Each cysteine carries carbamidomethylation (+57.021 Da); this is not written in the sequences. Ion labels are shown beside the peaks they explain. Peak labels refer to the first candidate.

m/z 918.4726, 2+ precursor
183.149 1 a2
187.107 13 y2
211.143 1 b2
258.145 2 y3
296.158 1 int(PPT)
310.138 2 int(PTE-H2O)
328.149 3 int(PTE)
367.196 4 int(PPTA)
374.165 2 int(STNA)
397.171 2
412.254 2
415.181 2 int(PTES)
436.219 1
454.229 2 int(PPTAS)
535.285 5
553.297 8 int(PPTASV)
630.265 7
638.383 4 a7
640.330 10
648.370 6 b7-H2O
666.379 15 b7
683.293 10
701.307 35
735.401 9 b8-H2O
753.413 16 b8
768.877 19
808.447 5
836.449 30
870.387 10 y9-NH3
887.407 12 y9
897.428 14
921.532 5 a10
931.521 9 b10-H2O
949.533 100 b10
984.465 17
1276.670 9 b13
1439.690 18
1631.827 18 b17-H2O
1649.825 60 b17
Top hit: LPPTASVSPVPTESTNAPA (confidence 90%)
Modified residues: none | Chemical formula: C80H130N20O29 | Calculated monoisotopic mass: 1834.9313 Da | Precursor error: -0.3 ppm | Matched intensity: 64% | Cleavages seen: 7 of 18 | Protein: Nucleic acid binding protein (LOC102601596, M1CKN2) | Residues: 81-99 | Measured neutral mass: 1834.931 Da | Peptide ends: one end was not made by the enzyme | Stretches of unproven order: L1-P2, P3-V7, P9-V10, P11-E13, S14-N16, P18-A19

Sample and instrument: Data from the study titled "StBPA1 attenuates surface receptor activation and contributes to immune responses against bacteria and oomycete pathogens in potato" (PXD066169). This sample is of Solanum tuberosum origin. The study examines how the potato immune regulator StBPA1 controls pattern-recognition receptor signalling and resistance to bacterial wilt and late blight. This run is an in vitro kinase assay in which recombinant GST-StBPA was incubated with the MBP-StBAK1 kinase domain, and phosphorylation sites on StBPA were mapped by LC-MS/MS. Recorded for this sample: material: recombinant protein (GST-StBPA) in vitro kinase reaction; treatment: MBP-StBAK1 kinase domain. Enzymatic digestion was performed using trypsin. The instrument in this experiment was Q Exactive.